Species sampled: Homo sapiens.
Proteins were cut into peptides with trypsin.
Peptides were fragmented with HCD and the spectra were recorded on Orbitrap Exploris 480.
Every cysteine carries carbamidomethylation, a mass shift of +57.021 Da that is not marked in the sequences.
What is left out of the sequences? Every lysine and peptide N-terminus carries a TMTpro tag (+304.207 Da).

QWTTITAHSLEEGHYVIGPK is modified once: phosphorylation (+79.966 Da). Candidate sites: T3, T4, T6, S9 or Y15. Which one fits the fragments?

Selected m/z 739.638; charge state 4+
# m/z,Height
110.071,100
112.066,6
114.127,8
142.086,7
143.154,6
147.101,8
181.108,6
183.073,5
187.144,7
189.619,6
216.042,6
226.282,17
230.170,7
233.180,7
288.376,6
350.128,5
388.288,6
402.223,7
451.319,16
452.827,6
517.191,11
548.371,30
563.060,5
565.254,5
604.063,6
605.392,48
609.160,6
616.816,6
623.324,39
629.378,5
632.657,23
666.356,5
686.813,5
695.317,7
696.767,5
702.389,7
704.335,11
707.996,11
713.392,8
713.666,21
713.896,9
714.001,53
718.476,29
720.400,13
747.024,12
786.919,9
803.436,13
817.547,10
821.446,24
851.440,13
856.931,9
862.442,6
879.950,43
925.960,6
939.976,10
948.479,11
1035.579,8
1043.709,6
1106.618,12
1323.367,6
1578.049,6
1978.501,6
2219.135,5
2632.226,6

It is Y15, and not S9, that fits b14+++ at 632.657, b12++ at 851.440 and b13++ at 879.950. Placement on Y15 fits b14+++ at 632.657, b12++ at 851.440 and b13++ at 879.950; placement on T6 does not. Evidence: b14+++ at 632.657, b4+ at 821.446 and b13++ at 879.950. Fits Y15. Does not fit T4. The modified residue is Y15: QWTTITAHSLEEGHY(+79.97)VIGPK.

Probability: 0.99
Annotated peaks:
- 110.071: imm H
- 216.042: imm Y(ph)
- 451.319: y1+
- 548.371: y2+
- 605.392: y3+
- 632.657: b14+++
- 702.389: b3-H2O+
- 713.392: b10-H2O++
- 713.666: b15+++
- 713.896: b10-H2O++ iso1
- 714.001: b15+++ iso1
- 718.476: y4+
- 720.400: b3+
- 786.919: b11++
- 803.436: b4-H2O+
- 817.547: y5+
- 821.446: b4+
- 851.440: b12++
- 856.931: y12++
- 879.950: b13++
- 948.479: b14++
- 1035.579: b6+
- 1106.618: b7+